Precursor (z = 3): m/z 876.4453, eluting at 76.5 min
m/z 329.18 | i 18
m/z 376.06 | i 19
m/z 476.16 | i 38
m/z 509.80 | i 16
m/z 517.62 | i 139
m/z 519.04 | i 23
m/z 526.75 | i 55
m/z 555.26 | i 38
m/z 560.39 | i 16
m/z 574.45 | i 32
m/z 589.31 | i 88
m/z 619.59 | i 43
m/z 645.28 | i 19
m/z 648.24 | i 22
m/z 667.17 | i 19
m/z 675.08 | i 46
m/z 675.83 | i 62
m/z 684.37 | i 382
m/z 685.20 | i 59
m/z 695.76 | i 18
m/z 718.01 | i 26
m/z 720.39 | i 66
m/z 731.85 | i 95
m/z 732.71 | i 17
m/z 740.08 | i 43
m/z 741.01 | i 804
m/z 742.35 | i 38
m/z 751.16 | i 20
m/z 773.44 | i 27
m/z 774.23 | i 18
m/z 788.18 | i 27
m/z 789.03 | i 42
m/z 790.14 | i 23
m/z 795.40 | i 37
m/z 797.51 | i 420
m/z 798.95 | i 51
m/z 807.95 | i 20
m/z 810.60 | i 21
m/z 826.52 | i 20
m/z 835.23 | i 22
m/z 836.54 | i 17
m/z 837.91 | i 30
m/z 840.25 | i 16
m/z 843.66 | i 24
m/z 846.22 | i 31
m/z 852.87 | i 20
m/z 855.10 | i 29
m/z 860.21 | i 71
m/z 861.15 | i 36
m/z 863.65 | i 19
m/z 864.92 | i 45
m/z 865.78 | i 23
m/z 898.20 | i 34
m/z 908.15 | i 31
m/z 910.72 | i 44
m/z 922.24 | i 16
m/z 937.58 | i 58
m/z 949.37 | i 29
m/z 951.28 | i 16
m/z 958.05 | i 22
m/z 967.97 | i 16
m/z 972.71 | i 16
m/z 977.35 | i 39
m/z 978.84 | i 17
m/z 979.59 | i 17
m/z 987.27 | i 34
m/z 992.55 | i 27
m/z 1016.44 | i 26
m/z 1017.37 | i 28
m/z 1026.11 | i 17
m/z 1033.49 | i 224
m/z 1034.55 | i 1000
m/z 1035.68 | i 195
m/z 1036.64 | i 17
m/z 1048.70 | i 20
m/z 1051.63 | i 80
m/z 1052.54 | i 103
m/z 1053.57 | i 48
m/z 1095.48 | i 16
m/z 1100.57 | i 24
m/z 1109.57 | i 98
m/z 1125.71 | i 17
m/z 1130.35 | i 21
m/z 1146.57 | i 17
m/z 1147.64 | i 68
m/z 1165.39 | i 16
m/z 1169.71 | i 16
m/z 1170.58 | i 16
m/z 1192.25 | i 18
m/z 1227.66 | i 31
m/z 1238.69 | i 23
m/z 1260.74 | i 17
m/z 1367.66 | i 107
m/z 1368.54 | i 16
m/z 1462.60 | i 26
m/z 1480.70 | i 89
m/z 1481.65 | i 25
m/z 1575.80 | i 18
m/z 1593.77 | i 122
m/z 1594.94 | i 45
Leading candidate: [+229.1629]-VFIMDNC[+57.0215]EELIPEYLN[-17.0265]FIR
Conf.: 70%
Not ruled out: something else (confidence 30%)
Assignments:
937.58,y7
1034.55,y8
517.62,y8++
1147.64,y9
574.45,y9++
1260.74,y10
589.31,b3
720.39,b4
1109.57,b7
1238.69,b8
1367.66,b9
684.37,b9++
1480.70,b10
741.01,b10++
1593.77,b11
797.51,b11++
1048.70,b15++
1016.44,y8-H2O
731.85,b10-H2O++
1035.68,y8 M+1
1368.54,b9 M+1
1481.65,b10 M+1
1594.94,b11 M+1

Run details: The sample material stems from Homo sapiens. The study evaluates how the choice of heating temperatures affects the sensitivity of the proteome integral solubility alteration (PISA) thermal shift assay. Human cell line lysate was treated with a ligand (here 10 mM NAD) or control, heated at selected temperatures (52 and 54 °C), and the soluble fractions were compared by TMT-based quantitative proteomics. Lysates reduced (TCEP), alkylated (iodoacetamide), SP3 on-bead Lys-C/trypsin digestion, TMT labelling, pooling, high-pH reversed-phase fractionation into 24 fractions; LC-MS/MS with FAIMS on Orbitrap Fusion. Enzyme used for proteolysis: trypsin. The peptide ions were fragmented by CID; the mass spectrometer was Orbitrap Fusion. Fragment m/z values are accurate only to about 0.5.